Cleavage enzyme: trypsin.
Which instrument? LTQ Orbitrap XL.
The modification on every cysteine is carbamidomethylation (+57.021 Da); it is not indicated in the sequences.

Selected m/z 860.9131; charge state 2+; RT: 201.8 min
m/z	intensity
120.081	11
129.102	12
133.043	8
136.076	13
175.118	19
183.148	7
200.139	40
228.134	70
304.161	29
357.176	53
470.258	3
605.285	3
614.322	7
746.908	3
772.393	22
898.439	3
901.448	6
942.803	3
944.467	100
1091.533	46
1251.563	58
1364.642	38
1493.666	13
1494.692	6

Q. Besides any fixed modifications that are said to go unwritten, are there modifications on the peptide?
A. No modifications to list.

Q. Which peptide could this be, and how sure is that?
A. NLELCFPELSVDER
Posterior probability: 99%

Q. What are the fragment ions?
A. 175.118 y1, 304.161 y2, 605.285 y5, 944.467 y8, 1091.533 y9, 1251.563 y10, 1364.642 y11, 228.134 b2, 357.176 b3, 470.258 b4, 200.139 a2, 120.081 immonium F, 133.043 immonium C(cam)

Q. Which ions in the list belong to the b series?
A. b2, b3 and b4.

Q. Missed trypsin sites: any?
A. Count: 0.